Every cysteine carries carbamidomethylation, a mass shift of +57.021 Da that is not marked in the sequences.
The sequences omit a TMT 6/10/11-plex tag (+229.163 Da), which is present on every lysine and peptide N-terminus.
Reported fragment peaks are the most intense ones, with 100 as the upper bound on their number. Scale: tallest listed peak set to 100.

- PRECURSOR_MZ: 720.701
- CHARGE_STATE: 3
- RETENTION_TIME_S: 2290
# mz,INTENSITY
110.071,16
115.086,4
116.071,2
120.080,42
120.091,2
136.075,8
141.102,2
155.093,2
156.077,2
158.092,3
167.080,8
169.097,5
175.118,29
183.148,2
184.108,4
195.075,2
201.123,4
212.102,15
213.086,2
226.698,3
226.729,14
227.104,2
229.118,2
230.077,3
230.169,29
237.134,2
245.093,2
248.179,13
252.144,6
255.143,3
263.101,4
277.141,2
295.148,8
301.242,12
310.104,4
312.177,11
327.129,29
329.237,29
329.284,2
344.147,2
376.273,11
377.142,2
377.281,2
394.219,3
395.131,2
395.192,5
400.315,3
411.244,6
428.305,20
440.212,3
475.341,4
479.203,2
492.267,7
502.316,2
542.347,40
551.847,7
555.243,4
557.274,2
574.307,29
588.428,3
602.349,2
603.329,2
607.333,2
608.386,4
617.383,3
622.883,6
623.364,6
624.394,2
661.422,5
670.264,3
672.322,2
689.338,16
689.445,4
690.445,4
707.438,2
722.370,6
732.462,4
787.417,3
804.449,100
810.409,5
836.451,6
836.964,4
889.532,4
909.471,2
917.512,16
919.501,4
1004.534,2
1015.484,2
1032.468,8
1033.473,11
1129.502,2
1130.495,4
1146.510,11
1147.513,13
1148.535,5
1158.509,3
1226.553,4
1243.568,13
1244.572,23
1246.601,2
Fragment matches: 175.118 is y1+, 312.177 is y2+, 411.244 is y3+, 574.307 is y4+, 689.338 is y5+, 1032.468 is y8+, 1146.510 is y9+, 1243.568 is y10+, 329.237 is b1+, 428.305 is b2+, 542.347 is b3+, 804.449 is b5+, 158.092 is y1-NH3+, 295.148 is y2-NH3+, 394.219 is y3-NH3+, 557.274 is y4-NH3+, 1226.553 is y10-NH3+, 787.417 is b5-NH3+, 301.242 is a1+, 400.315 is a2+, 184.108 is int. PN-CO, 201.123 is int. DL-CO, 212.102 is int. PN, 229.118 is int. DL, 230.077 is int. ND, 237.134 is int. VH, 263.101 is int. FD, 327.129 is int. PND, 344.147 is int. DID, 377.142 is int. NFD, 440.212 is int. DLPN, 555.243 is int. PNDID, 670.264 is int. PNDIDD, 110.071 is Imm-H, 120.080 is Imm-F, 136.075 is Imm-Y, 230.169 is cleaved tag, 1147.513 is y9+ M+1, 1148.535 is y9+ M+2
Match: VVNFDLPNDIDDYVHR
Confidence: 99%
Modifications: only the fixed ones; Matched intensity: 66%; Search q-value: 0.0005; Neutral mass: 2159.081 Da; Stretches of unproven order: F4-D5, D9-D11

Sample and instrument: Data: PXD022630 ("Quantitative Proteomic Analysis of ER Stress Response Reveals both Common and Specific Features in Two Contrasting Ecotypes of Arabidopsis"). Sample source (organism): Arabidopsis thaliana. The sample: material: whole seedlings. Enzymatic digestion was performed using trypsin. For these measurements the instrument was Q Exactive and fragmentation was done by HCD.